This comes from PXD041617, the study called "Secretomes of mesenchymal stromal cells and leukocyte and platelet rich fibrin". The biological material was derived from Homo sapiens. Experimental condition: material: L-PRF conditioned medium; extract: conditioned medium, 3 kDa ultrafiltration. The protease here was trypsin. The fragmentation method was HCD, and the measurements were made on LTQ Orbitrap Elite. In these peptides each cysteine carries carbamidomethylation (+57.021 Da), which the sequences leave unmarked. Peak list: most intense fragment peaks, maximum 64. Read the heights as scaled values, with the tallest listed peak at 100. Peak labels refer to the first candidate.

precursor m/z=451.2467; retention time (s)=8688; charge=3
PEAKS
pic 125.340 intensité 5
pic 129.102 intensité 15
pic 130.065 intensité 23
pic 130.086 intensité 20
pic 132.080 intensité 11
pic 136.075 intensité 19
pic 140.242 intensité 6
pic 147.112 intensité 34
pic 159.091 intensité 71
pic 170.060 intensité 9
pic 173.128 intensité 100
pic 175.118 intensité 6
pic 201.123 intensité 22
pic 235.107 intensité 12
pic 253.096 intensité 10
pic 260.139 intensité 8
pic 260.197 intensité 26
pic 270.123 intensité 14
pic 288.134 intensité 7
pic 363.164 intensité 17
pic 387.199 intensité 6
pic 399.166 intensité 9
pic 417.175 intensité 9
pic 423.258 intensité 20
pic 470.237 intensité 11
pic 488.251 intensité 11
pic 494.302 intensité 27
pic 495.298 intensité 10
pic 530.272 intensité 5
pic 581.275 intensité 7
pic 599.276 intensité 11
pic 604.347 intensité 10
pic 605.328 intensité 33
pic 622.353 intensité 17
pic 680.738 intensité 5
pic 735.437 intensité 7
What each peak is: [(147.112, "y1"), (260.197, "y2"), (423.258, "y3"), (494.302, "y4"), (622.353, "y5"), (735.437, "y6"), (201.123, "b2"), (387.199, "b3"), (488.251, "b4"), (129.102, "y1-H2O"), (130.086, "y1-NH3"), (605.328, "y5-NH3"), (470.237, "b4-H2O"), (599.276, "b5-H2O"), (173.128, "a2"), (235.107, "AY internal"), (260.139, "WT-CO internal"), (270.123, "WT-H2O internal"), (288.134, "WT internal"), (363.164, "QAY internal"), (399.166, "WTE-H2O internal"), (417.175, "WTE internal"), (136.075, "Y immonium"), (159.091, "W immonium")]
Ranked matches:
#1 SIWTELQAYIK	99%
Elemental formula: C64H98N14O18 | Calculated monoisotopic mass: 1350.7184 Da | Precursor error: -0.1 ppm | Matched intensity: 83% | Backbone bonds with an ion: 9 of 10 | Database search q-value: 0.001 | From protein: Adenylyl cyclase-associated protein 1 (CAP1, Q01518) | Protein positions: 188-198 | Measured neutral mass: 1350.718 Da | Cleavage: one end was not made by the enzyme